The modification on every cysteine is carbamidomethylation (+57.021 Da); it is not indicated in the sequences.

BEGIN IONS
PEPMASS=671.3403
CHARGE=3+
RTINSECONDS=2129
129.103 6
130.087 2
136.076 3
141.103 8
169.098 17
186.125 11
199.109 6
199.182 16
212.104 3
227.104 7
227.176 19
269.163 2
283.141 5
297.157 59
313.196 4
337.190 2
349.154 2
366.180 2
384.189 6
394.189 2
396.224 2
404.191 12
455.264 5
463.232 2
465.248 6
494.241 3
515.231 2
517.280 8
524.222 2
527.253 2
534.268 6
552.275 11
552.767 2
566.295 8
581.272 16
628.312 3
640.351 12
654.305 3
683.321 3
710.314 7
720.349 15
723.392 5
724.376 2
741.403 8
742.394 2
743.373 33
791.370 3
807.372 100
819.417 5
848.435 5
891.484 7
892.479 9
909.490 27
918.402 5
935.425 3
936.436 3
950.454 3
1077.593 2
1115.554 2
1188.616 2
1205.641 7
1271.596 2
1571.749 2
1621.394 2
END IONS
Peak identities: 494.241 y4; 581.272 y5 +S; 710.314 y6 +E; 807.372 y7 +P; 404.191 y7++; 935.425 y8 +Q; 1271.596 y12; 227.176 b2 +LI; 455.264 b4 +MP; 640.351 b6 +NA; 741.403 b7 +T; 909.490 b9 +PA; 1077.593 b11 +PA; 1205.641 b12 +Q; 743.373 y7-CH4SO; 918.402 y8-NH3; 552.275 b5-NH3; 723.392 b7-H2O; 724.376 b7-NH3; 891.484 b9-H2O; 1188.616 b12-NH3; 199.182 a2; 141.103 internal PA-CO; 169.098 internal PA; 199.109 internal TP; 212.104 internal PN; 227.104 internal PE; 283.141 internal PNA; 297.157 internal PAQ; 337.190 internal PAPA; 384.189 internal PNAT; 465.248 internal PAPAQ; 936.436 y8 13C
Sequence: LIMPNATPAPAQPESTAM[Oxidation]R
Confidence in the match: 0.99
Mods: oxidation on M18 | Elemental formula: C85H142N24O28S2 | Intensity explained: 78% | Bond coverage: 10 of 18 | Protein: Peptidase inhibitor R3HDML (R3HDML, Q9H3Y0) | Position in protein: 24-42 | Order not fixed by the main ion series: M3-P4, N5-A6, P8-A9, P10-A11, T16-R19
Likely also present: YTQMVWASSNR (2+, m/z 671.82): 524.222 b4; 534.268 y5; 720.349 y6; 819.417 y7; 950.454 y8

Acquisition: The origin of the sample is Homo sapiens. Fragmentation mode: HCD.